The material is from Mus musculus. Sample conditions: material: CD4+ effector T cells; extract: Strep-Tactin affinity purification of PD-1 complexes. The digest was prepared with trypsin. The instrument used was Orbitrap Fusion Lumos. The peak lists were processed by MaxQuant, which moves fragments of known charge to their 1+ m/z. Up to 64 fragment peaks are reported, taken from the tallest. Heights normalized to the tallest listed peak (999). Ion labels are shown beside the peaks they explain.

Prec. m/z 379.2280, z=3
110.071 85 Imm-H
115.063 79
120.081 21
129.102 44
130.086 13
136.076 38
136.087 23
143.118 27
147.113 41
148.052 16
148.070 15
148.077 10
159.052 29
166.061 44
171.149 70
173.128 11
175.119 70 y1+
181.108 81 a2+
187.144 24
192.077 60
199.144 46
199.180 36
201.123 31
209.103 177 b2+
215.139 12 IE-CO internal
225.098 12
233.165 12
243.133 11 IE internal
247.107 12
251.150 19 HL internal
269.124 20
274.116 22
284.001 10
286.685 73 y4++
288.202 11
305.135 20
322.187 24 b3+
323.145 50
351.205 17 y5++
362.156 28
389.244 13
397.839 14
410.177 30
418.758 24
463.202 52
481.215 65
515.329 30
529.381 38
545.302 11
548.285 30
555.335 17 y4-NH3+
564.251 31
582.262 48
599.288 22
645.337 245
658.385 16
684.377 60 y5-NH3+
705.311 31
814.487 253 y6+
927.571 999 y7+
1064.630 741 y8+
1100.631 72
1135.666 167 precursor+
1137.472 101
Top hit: AHLIELQRR
Posterior probability: 99%
Modifications: none
Chemical formula: C49H86N18O13
Matched intensity: 62%
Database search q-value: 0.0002
From protein: Unconventional myosin-Ig (Myo1g, Q5SUA5)
Protein positions: 756-764
Species: Mus musculus
Precursor neutral mass: 1134.662 Da
Order not shown by the fragments: L6-R8